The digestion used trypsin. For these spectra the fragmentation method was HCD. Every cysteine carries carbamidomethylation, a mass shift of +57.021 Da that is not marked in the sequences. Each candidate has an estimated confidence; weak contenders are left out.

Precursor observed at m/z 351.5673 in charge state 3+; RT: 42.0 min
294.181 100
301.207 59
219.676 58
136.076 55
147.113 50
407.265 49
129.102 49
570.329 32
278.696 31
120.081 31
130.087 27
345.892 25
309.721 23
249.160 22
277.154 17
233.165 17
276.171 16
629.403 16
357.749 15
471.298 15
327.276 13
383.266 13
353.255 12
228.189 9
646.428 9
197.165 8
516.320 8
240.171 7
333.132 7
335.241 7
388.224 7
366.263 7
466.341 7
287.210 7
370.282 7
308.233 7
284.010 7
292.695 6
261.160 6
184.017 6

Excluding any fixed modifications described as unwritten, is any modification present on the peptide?
None.

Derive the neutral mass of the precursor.
1051.680 Da; that is (m/z − 1.00728) times 3.

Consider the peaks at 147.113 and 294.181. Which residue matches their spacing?
The observed gap, 147.068, agrees with the residue mass of phenylalanine (F), 147.068.

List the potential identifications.
KKLLYIFK (99%)

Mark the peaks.
y2 = 294.181 | imm Y = 136.076 | y1 = 147.113 | y3 = 407.265 | b2^2 = 129.102 | y4 = 570.329 | imm F = 120.081 | y1-17 = 130.087 | prec-17^3 = 345.892 | y2-17 = 277.154 | IF-28 internal = 233.165 | y2-18 = 276.171 | b5-17 = 629.403 | b3-17 = 353.255 | b5 = 646.428 | b2-17 = 240.171 | b4-17 = 466.341 | b3 = 370.282 | IF internal = 261.160

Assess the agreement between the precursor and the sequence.
The calculated m/z comes out at 351.5671, for an error of +0.6 ppm.